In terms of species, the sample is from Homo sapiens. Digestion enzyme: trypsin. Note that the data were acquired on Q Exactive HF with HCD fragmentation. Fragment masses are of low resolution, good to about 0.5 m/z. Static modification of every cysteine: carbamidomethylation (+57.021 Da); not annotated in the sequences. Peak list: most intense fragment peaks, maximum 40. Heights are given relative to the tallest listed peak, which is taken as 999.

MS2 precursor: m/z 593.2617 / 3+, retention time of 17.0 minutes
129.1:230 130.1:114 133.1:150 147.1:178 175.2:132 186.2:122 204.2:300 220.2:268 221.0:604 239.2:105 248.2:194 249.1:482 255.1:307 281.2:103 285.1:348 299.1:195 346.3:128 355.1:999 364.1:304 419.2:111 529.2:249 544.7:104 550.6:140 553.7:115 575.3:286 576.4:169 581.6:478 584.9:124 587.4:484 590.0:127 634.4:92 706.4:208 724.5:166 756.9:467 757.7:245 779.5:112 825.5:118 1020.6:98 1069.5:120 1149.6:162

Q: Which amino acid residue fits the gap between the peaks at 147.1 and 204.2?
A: Measured gap 57.1 versus residue mass 57.0: a match to glycine (G).

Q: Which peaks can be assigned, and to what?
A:
y1 147.1
y2 204.2
y3 364.1
y6 724.5
y9 1069.5
y12(2+) 706.4
y13(2+) 756.9
y14(3+) 550.6
b6(2+) 355.1
y1-H2O 129.1
y2-H2O 186.2
b2-H2O 248.2
b2-NH3 249.1
b11-H2O(2+) 634.4
b14(3+) or y14-H2O(3+) 544.7
y14(2+) or y7 825.5
prec-H2O(3+) 587.4

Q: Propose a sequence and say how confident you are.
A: QHTGERPFTCAECGK (confident, 99%)

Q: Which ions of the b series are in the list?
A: b6.

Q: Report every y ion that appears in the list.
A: y1, y2, y3, y6, y9, y12, y13 and y14.

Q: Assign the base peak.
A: It is b6(2+) at m/z 355.1: the first 6 residues (QHTGER), charge 2+.